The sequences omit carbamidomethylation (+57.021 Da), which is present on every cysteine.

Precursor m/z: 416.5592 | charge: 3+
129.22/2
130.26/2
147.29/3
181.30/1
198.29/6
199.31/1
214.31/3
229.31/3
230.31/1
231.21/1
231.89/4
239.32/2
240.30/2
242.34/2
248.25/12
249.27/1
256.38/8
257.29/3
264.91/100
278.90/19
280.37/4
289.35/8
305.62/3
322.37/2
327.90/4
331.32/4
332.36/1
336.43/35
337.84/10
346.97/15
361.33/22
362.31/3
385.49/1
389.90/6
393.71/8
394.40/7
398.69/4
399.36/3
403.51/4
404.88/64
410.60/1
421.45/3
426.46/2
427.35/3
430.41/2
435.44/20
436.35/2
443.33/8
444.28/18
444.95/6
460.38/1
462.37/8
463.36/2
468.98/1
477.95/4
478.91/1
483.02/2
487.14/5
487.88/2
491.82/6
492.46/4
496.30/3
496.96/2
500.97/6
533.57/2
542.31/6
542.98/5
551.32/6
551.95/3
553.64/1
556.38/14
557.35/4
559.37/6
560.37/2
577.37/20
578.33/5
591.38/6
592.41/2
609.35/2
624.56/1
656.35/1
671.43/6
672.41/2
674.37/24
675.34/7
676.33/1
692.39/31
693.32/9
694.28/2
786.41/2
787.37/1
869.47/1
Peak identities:
y1	147.29
a2	229.31
y2	248.25
b4^2	278.90
y5^2	289.35
b5^2	336.43
y6-H2O^2	337.84
y6^2	346.97
y3	361.33
y3 13C	362.31
b7-H2O^2	435.44
b3	443.33
b7^2	444.28
y4	462.37
y4 13C	463.36
y8^2	496.30
b8^2	500.97
b4	556.38
b4 13C	557.35
y5	577.37
y5 13C	578.33
b5	671.43
b5 13C	672.41
y6-H2O	674.37
y6-H2O 13C	675.34
y6	692.39
y6 13C	693.32
Proposed peptide: KQWLDDTITK - 0.99
Formula: C56H90N14O18
Calculated mass: 1246.6558 Da
Order not shown by the fragments: K1-Q2

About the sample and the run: Sample from Eubacterium limosum. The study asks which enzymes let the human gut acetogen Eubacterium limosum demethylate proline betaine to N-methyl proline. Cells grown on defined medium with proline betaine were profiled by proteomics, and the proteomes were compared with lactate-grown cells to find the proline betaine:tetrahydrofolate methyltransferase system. Conditions of this sample: strain: ATCC 8486; material: cells; medium: defined medium with 50 mM proline betaine; treatment: growth substrate proline betaine. Digestion: trypsin. Tandem mass spectra were obtained on Orbitrap Fusion. The fragment scans are low resolution (about ±0.5 m/z).